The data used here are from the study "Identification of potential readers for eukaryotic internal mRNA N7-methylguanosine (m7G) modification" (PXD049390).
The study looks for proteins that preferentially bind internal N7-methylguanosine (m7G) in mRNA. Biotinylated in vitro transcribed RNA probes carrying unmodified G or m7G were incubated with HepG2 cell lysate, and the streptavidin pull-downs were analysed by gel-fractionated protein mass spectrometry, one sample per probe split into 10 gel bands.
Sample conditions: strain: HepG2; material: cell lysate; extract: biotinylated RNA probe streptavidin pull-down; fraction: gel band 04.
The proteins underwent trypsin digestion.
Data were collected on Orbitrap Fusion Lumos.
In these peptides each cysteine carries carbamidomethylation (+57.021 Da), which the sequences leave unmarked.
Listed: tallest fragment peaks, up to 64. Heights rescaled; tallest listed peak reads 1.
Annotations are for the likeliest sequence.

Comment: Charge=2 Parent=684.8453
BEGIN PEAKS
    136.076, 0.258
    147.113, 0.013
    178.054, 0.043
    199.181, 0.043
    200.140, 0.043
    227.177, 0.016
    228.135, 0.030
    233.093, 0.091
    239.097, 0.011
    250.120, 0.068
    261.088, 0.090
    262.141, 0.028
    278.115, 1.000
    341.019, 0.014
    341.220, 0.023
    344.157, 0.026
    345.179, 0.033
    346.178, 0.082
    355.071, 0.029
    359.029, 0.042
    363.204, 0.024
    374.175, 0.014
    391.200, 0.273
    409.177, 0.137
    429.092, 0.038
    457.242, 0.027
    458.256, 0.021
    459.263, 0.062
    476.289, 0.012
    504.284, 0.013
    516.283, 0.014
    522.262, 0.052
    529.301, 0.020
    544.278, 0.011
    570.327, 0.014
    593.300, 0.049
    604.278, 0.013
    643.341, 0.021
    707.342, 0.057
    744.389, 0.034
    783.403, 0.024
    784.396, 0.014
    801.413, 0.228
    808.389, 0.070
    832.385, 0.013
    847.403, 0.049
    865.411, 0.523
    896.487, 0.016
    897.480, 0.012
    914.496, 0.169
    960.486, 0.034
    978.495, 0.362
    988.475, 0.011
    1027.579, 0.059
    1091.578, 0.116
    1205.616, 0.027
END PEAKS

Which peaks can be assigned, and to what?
{"y1": 147.113, "y2": 262.141, "y3": 409.177, "y4": 522.262, "y5": 593.300, "y6": 707.342, "y7": 808.389, "y8": 865.411, "y9": 978.495, "y10": 1091.578, "y11": 1205.616, "b2": 278.115, "b3": 391.200, "b4": 504.284, "y3-CH4SO": 345.179, "y5-CH4SO": 529.301, "y6-CH4SO": 643.341, "y7-CH4SO": 744.389, "y8-CH4SO": 801.413, "y8-H2O": 847.403, "y9-CH4SO": 914.496, "y9-H2O": 960.486, "y10-CH4SO": 1027.579, "b2-NH3": 261.088, "b3-NH3": 374.175, "b5-NH3": 544.278, "a2": 250.120, "a3": 363.204, "a4": 476.289, "internal-IL-CO": 199.181, "internal-NI-CO": 200.140, "internal-IL": 227.177, "internal-NI": 228.135, "internal-NIL": 341.220, "internal-GTNA": 344.157, "Imm-Y": 136.076}

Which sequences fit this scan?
{"YNILGTNAIM(+15.99)DK": 0.99}

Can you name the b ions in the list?
b2, b3 and b4.